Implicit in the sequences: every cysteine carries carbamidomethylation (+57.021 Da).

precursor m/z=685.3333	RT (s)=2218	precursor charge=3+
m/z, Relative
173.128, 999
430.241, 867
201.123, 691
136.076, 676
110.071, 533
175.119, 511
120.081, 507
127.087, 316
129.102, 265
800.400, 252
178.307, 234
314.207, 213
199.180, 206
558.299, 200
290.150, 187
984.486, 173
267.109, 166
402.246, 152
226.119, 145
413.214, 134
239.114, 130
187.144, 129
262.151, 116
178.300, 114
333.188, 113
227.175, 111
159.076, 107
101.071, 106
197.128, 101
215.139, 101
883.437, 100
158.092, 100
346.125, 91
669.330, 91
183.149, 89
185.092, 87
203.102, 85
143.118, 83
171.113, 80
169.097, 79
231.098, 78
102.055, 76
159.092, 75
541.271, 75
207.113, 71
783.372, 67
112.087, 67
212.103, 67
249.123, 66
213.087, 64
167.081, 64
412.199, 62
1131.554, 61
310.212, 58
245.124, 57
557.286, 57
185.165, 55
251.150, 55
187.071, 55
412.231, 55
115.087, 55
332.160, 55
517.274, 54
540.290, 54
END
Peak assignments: a2 = 173.128, y4 = 430.241, b2 = 201.123, y1 = 175.119, F immonium = 120.081, y7 = 800.400, b3 = 314.207, int. LL-CO = 199.180, y5 = 558.299, y9-CH4SO = 984.486, int. QP = 226.119, y4-NH3 = 413.214, int. LT-CO = 187.144, y2 = 262.151, y3 = 333.188, int. LL = 227.175, int. AS = 159.076, Q immonium = 101.071, int. LT-H2O = 197.128, int. LT = 215.139, y8-CH4SO = 883.437, y1-NH3 = 158.092, int. TED = 346.125, y6-NH3 = 669.330, int. TE-CO = 203.102, int. PA = 169.097, int. TE = 231.098, E immonium = 102.055, y5-NH3 = 541.271, y4-NH3++ = 207.113, y7-NH3 = 783.372, R-NH3 immonium = 112.087, int. FT = 249.123, int. TE-H2O = 213.087, y10-CH4SO = 1131.554, y2-NH3 = 245.124, y4-H2O = 412.231, y5-H2O = 540.290
Peptide matches:
1. TVLLTEDSFTM(+15.99)NQQPASR [strong, 90%]
Mods: oxidation on M11
Elemental formula: C86H140N24O32S
Error: -0.3 ppm
Backbone bonds with an ion: 8 of 17
Protein match: Basement membrane-specific heparan sulfate proteoglycan core protein (O3P69_003490, A0AAW0UMJ9)
Residues: 871-888
Precursor neutral mass: 2052.978 Da
Peptide ends: one end was not made by the enzyme

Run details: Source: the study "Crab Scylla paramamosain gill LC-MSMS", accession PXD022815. Taxonomy: Scylla paramamosain. Protease used: trypsin. The spectra come from Orbitrap Fusion Lumos, and fragmentation was by HCD.